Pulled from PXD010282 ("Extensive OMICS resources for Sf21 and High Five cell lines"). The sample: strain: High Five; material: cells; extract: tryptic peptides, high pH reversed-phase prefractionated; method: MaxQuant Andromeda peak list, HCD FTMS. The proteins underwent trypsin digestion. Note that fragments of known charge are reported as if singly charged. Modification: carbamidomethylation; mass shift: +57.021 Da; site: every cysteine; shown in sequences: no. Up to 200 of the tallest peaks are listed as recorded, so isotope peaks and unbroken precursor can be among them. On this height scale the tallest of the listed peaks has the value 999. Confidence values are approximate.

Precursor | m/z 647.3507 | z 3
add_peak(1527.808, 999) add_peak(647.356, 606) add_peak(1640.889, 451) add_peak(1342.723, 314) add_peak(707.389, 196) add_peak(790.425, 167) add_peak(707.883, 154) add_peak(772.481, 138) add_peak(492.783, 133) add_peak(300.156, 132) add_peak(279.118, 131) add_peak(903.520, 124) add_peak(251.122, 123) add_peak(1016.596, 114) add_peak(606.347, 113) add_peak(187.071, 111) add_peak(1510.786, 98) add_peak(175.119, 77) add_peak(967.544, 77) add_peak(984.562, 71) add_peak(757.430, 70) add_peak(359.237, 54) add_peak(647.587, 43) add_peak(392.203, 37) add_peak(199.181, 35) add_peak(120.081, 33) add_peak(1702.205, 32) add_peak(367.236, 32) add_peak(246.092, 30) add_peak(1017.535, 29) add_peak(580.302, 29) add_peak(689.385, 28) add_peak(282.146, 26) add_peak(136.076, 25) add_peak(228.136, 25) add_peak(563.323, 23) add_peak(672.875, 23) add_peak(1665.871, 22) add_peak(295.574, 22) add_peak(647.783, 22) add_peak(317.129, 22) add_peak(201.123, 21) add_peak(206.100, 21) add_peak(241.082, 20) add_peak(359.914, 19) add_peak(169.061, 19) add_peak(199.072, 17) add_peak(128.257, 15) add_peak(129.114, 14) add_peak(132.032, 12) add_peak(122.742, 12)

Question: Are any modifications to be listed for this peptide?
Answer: Nope.

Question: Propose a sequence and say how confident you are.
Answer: EGLINAMNIPDLTIGGRR
P(correct): 0.99
Could also be: none found

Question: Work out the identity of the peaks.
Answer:
ion	m/z
imm. R	129.114
b2-H2O	169.061
y1	175.119
b2	187.071
int. IN	228.136
int. MN	246.092
b3-H2O	282.146
b3	300.156
int. NAM	317.129
y9^2+	492.783
y11^2+	606.347
precursor^3+	647.356
y13^2+	707.389
y7	772.481
y9	984.562
y12	1342.723
y14-NH3	1510.786
y14	1527.808
y15	1640.889

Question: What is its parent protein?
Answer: Eukaryotic translation initiation factor 4B (LOC118270046, A0A9R0D660, Spodoptera frugiperda), residues 134 to 151; it is shared, with other genes numbering 2.

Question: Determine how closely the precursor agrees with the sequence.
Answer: m/z calculated: 647.3509. Resulting error: -0.3 ppm.

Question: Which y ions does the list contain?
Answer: y1, y7, y9, y11, y12, y13, y14 and y15.